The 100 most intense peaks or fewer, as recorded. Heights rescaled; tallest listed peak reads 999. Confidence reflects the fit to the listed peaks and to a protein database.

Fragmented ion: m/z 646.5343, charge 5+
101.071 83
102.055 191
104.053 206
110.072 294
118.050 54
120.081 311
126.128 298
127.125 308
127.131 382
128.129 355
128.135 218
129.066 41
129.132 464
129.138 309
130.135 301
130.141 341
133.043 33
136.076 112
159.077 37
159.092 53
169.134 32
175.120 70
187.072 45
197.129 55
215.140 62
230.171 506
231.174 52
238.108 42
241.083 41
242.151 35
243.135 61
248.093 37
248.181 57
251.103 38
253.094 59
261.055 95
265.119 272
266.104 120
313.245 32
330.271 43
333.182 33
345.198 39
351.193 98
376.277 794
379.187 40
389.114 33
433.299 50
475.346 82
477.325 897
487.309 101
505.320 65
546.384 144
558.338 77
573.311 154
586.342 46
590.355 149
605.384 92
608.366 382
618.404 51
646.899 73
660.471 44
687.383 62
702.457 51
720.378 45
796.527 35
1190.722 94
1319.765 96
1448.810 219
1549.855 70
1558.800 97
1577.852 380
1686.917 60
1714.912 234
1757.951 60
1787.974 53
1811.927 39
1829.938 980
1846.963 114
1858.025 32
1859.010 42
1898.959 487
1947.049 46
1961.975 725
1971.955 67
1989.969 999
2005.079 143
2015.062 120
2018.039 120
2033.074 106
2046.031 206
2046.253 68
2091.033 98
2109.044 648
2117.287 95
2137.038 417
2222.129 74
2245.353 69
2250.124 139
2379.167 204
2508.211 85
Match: (tmt)-DIDFLK(tmt)EEEHDC(cam)FLEEIMTK(tmt) - high, 99%
Modified residues: a TMT 6/10/11-plex tag on the N-terminus, a TMT 6/10/11-plex tag on K6, carbamidomethylation on C12 and a TMT 6/10/11-plex tag on K20 | Formula: C135[13C]12H229N28[15N]3O45S2 | Precursor mass error: +0.4 ppm | Backbone bonds with an ion: 17 of 19 | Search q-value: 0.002 | Source protein: Inosine-5'-monophosphate dehydrogenase 2 (IMPDH2, P12268) | Protein positions: 162-181 | Species: Homo sapiens
Assignments:
376.277  y1 +K(tmt)
477.325  y2 +T
608.366  y3 +M
345.198  b1 +(tmt)-D
573.311  b3 +ID
720.378  b4 +F
1190.722  b6 +LK(tmt)
1319.765  b7 +E
1448.810  b8 +E
1577.852  b9 +E
1714.912  b10 +H
1829.938  b11 +D
1989.969  b12 +C(cam)
2137.038  b13 +F
2250.124  b14 +L
2379.167  b15 +E
2508.211  b16 +E
590.355  y3-H2O
1811.927  b11-H2O
1971.955  b12-H2O
1549.855  a9
1686.917  a10
1961.975  a12
2109.044  a13
2222.129  a14
215.140  internal LE-CO
243.135  internal LE
253.094  internal HD
487.309  internal K(tmt)E
102.055  imm(E)
104.053  imm(M)
110.072  imm(H)
120.081  imm(F)
133.043  imm(C(cam))
230.171  cleaved tag
126.128  reporter
127.125  reporter
127.131  reporter
128.129  reporter
128.135  reporter
129.132  reporter
129.138  reporter
130.135  reporter
130.141  reporter
231.174  cleaved tag M+1

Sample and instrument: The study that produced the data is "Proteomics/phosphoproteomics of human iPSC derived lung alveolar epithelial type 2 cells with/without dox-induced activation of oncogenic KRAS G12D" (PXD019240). Species of origin: Homo sapiens. The protease here was trypsin. Instrument: Q Exactive HF-X. The software merged each recognised isotope cluster into one peak at charge 1.